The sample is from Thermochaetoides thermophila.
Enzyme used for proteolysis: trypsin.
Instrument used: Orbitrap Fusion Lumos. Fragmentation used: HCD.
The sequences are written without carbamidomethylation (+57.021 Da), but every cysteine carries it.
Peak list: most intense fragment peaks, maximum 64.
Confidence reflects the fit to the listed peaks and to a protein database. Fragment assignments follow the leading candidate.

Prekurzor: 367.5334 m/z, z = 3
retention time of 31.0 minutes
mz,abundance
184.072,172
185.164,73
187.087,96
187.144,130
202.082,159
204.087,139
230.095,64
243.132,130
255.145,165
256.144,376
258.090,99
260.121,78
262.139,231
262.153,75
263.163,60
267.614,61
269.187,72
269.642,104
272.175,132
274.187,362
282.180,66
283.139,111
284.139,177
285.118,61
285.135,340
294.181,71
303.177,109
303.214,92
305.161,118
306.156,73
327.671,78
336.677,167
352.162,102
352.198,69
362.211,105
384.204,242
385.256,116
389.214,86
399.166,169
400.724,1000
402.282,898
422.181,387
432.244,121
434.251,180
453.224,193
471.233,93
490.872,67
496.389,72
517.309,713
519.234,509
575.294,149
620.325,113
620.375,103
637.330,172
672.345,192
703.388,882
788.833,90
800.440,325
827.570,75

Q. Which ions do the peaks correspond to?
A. 303.214 (y2 +RK) | 402.282 (y3 +V) | 517.309 (y4 +D) | 703.388 (y5 +W) | 352.198 (y5++) | 800.440 (y6 +P) | 400.724 (y6++) | 202.082 (b3 +GSG) | 385.256 (y3-NH3) | 184.072 (b3-H2O) | 283.139 (b4-H2O) | 399.166 (PWD internal)

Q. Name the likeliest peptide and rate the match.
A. GSGVPWDVRK, probability 0.99
Probably co-isolated: FHVSIPCSR, 3+, precursor 368.19. Ions: 262.153 (y2) | 285.135 (b2) | 384.204 (b3) | 422.181 (y3) | 471.233 (b4) | 519.234 (y4)